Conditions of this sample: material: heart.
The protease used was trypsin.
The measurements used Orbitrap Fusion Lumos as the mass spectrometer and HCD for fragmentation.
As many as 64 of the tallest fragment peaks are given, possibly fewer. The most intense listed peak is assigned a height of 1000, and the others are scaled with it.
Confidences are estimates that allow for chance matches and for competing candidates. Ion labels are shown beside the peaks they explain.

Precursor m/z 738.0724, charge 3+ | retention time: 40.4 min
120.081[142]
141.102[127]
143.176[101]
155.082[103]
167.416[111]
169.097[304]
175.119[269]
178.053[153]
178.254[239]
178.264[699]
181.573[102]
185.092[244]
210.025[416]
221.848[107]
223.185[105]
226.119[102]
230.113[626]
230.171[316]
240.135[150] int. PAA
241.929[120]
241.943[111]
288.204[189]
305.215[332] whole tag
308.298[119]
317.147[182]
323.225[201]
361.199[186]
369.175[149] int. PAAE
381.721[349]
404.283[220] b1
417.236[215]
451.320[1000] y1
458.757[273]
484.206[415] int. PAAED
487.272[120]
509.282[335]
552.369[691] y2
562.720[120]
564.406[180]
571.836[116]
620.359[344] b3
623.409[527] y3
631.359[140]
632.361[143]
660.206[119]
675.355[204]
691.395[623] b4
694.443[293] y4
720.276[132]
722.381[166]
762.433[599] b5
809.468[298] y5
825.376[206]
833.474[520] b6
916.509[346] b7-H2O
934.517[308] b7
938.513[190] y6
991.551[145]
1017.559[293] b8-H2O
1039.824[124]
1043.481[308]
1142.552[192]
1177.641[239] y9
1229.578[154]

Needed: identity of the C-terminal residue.
K, lysine.

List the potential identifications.
  (tmtpro)-VTDAAATTPAAEDAATK(tmtpro): confident

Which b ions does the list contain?
b1, b3, b4, b5, b6 and b7.

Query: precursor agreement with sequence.
From the calculated m/z, 738.0699, an error of +3.3 ppm follows.